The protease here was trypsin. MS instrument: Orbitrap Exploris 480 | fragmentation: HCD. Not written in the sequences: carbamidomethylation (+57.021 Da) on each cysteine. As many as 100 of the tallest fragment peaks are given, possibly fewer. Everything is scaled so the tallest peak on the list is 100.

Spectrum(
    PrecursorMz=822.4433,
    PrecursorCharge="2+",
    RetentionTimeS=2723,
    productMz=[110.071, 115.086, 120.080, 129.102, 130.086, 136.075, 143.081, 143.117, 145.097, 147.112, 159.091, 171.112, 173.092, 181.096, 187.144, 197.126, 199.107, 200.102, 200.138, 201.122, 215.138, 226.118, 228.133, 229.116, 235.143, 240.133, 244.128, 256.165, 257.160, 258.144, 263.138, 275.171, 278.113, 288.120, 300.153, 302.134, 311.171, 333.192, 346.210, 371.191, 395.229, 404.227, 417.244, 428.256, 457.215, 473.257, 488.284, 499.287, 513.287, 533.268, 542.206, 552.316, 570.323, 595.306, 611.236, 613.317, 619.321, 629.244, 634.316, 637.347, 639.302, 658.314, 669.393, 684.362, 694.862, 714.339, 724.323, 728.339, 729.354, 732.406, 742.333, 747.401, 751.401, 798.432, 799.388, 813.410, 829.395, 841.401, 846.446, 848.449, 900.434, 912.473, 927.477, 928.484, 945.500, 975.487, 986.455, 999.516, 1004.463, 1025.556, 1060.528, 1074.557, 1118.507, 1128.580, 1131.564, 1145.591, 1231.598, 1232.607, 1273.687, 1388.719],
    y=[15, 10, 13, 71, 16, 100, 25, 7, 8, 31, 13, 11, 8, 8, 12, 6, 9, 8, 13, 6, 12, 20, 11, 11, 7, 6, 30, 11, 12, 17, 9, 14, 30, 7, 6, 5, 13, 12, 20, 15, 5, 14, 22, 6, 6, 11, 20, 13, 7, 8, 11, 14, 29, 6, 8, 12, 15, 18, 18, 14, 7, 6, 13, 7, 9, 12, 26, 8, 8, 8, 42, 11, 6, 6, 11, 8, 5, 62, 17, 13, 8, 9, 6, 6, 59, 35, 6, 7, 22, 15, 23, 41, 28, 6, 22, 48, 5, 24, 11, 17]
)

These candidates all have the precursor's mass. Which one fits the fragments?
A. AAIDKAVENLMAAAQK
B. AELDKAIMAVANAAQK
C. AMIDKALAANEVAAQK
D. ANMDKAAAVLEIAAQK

Answer: A

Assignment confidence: firm
Fragment annotation:
147.112,y1
275.171,y2
346.210,y3
417.244,y4
488.284,y5
619.321,y6
732.406,y7
846.446,y8
975.487,y9
1074.557,y10
1145.591,y11
1273.687,y12
637.347,y12^2
1388.719,y13
694.862,y13^2
751.401,y14^2
143.081,b2
256.165,b3
371.191,b4
499.287,b5
570.323,b6
669.393,b7
798.432,b8
912.473,b9
1025.556,b10
513.287,b10^2
129.102,y1-H2O
130.086,y1-NH3
257.160,y2-H2O
258.144,y2-NH3
1128.580,y11-NH3
552.316,b6-H2O
115.086,a2
300.153,int. AID
Another precursor seems to contribute: TTSHDSIVYNLTADPTLTEAWK, 3+, precursor 821.74. Ions: y2 333.192, y3 404.227, y4 533.268, y5 634.316, b7 742.333, y6 747.401, b8 841.401, y7 848.449, y8 945.500, b9 1004.463, y9 1060.528, b10 1118.507, y10 1131.564, b11 1231.598, y11 1232.607